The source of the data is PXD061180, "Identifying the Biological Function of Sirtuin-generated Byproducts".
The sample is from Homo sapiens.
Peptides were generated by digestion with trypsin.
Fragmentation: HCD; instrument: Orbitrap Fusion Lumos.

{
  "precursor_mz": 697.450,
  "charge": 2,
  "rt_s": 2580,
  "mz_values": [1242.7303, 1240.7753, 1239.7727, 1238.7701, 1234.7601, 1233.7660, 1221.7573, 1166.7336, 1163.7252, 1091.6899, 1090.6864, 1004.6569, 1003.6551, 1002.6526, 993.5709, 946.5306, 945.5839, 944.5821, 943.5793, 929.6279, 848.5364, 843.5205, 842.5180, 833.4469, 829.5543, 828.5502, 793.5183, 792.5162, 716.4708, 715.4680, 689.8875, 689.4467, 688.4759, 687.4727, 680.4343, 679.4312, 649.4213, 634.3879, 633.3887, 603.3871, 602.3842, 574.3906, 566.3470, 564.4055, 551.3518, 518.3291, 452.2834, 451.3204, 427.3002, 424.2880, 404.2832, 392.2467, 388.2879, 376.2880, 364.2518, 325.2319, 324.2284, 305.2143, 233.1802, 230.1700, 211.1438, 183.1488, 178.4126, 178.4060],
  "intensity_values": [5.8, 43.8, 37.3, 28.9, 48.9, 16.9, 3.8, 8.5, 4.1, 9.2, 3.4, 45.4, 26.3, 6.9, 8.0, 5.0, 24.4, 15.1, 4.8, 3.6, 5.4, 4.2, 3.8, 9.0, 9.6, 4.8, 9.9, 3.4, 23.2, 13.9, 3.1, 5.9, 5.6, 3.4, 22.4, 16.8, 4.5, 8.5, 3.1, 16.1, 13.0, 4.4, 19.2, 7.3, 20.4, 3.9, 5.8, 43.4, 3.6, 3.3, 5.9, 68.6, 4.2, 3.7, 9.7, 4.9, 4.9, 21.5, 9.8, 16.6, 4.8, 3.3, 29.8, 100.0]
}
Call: [TMTpro]-SPLIIDK[TMTpro] [good, 95%]
Modified residues: a TMTpro tag on the N-terminus and a TMTpro tag on K7
Elemental formula: C52[13C]14H114N10[15N]4O17
Theoretical neutral mass: 1392.8837 Da
Explained intensity: 25%
Cleavages seen: 5 of 6
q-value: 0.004
Taxon: Homo sapiens
Precursor neutral mass: 1392.885 Da
Residues the ladder does not order: P2-L3
Ions assigned:
ion	m/z
y1	451.32
y2	566.35
y3	679.43
y4	792.52
y6	1002.65
b1	392.25
b3	602.38
b4	715.47
b5	828.55
b6	943.58
a1	364.25
a3	574.39
a4	687.47
internal PLI	324.23
cleaved tag	305.21